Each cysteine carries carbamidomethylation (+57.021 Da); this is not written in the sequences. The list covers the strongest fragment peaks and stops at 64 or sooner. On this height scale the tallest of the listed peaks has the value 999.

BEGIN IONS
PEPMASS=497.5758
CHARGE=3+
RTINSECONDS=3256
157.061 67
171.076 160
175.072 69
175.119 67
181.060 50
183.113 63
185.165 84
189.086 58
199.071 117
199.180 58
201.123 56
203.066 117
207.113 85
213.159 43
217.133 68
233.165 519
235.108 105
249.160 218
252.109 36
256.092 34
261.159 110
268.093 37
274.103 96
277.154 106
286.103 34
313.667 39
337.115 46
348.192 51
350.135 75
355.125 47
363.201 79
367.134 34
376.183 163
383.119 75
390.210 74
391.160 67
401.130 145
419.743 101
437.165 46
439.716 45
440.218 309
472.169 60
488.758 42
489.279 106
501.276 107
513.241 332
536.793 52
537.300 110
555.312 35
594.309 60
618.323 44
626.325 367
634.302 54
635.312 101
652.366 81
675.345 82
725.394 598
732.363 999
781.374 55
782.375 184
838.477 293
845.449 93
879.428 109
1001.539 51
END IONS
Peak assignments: 376.183 y(3) | 513.241 y(4) | 626.325 y(5) | 313.667 y(5)++ | 725.394 y(6) | 363.201 y(6)++ | 838.477 y(7) | 419.743 y(7)++ | 1001.539 y(8) | 501.276 y(8)++ | 536.793 y(9)++ | 594.309 y(10)++ | 199.071 b(2)-H2O | 286.103 b(3)-H2O | 401.130 b(4)-H2O | 472.169 b(5)-H2O | 189.086 a(2) | 256.092 SDA-H2O internal | 274.103 SDA internal | 348.192 AYI internal | 350.135 DAY internal | 367.134 HND internal | 437.165 SDAY internal
Candidate: ESSDAYIVIHNDK
Match probability: 0.99
Modified residues: none | Chemical formula: C64H99N17O24 | Organism: Aquifex aeolicus | Measured neutral mass: 1489.706 Da | Stretches of unproven order: E1-S3, N11-K13
Further peaks fit a co-eluting peptide: FLGGEVSGAR [z=2] - 175.119 y(1) | 261.159 b(2) | 390.210 y(4) | 489.279 y(5) | 618.323 y(6) | 675.345 y(7) | 732.363 y(8) | 845.449 y(9)

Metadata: The biological material was derived from Aquifex aeolicus. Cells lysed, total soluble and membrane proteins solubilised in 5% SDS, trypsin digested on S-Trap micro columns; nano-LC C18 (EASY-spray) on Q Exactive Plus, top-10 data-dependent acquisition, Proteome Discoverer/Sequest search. Conditions of this sample: strain: VF5; material: cells; medium: SME mineral medium with thiosulfate under H2/CO2; time: late exponential phase; extract: total protein extract (5% SDS), S-Trap digestion. Proteolysis was carried out with trypsin. Fragmented by HCD.